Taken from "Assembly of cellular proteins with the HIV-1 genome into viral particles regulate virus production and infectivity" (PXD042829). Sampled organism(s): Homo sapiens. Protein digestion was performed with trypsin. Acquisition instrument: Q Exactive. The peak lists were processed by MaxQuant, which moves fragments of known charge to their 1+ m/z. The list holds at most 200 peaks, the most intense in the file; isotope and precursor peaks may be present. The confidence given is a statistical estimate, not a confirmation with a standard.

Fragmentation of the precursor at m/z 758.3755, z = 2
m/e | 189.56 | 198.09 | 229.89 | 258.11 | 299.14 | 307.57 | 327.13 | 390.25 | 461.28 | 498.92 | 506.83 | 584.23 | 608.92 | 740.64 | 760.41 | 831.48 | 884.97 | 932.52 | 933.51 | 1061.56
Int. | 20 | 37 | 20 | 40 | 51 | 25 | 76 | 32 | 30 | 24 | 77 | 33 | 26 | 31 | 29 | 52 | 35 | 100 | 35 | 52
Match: [Delta:H(2)C(2)]-GGGEQETQELASKR
Match confidence: strong
Mods: an acetaldehyde adduct on the N-terminus
Mass error: +2.6 ppm
Backbone bonds with an ion: 7 of 13
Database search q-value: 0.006
Protein match: Transcriptional regulator protein Pur-beta (PURB, Q96QR8)
Neutral mass: 1514.736 Da
Order not shown by the fragments: G1-G3, Q8-L10, S12-R14
Assigned peaks:
m/z 932.52: y8
m/z 327.13: b4
m/z 1061.56: y9
m/z 831.48: y7
m/z 299.14: a4
m/z 258.11: internal-EQ
m/z 198.09: b3
m/z 584.23: b6
m/z 390.25: y3
m/z 461.28: y4